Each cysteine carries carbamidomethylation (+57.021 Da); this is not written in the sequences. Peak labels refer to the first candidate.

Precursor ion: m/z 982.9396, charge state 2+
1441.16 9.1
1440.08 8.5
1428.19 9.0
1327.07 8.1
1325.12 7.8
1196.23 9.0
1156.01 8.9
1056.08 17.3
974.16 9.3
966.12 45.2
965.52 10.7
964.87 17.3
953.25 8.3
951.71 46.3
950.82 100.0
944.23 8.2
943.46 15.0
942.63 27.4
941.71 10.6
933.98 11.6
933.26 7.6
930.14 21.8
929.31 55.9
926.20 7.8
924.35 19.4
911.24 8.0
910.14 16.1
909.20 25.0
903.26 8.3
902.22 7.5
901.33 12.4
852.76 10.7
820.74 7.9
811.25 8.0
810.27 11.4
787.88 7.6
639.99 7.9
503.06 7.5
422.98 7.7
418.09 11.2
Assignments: 422.98 (y3) | 1056.08 (y8) | 1325.12 (y11) | 852.76 (y14(2+)) | 901.33 (y15(2+)) | 503.06 (b4) | 639.99 (b5) | 810.27 (b7) | 909.20 (b8) | 910.14 (b8+i)
Candidate: YPIEHGIVSNW(ox)DDM(ox)EK (weak)
Precursor neutral mass: 1963.865 Da

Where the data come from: enzyme=trypsin. Note that fragmentation was by CID. Fragment m/z values are accurate only to about 0.5.